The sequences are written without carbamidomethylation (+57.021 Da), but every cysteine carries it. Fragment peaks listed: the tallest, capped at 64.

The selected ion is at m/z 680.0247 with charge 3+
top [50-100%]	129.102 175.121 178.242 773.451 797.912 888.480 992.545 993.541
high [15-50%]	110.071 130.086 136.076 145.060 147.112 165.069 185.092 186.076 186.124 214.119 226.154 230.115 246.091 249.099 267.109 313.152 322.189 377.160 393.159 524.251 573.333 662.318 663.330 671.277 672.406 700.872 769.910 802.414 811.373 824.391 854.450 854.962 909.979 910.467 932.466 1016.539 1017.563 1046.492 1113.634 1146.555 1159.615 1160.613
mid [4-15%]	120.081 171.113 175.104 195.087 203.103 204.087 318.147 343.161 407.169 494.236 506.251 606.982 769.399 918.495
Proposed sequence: TTQIGHGETPKDTVEVLGR (confidence 99%)
Theoretical neutral mass: 2037.0491 Da | Precursor error: +1.6 ppm | Explained intensity: 32% | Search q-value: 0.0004 | Observed mass: 2037.052 Da
Annotation: 110.071 H immonium | 175.121 y1 | 185.092 b2-H2O | 203.103 b2 | 313.152 b3-H2O | 573.333 y5 | 672.406 y6 | 700.872 y13²⁺ | 769.399 y14²⁺ | 773.451 y7 | 797.912 y15²⁺ | 824.391 b8 | 854.450 y16²⁺ | 888.480 y8 | 909.979 y17-NH3²⁺ | 918.495 y17²⁺ | 932.466 b18²⁺ | 1113.634 y10

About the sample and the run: Origin (species): Moorella thermoacetica ATCC 39073. Recorded for this sample: strain: ATCC 39073. The proteins had been digested by trypsin. Spectra were recorded on Orbitrap Fusion Lumos using HCD fragmentation.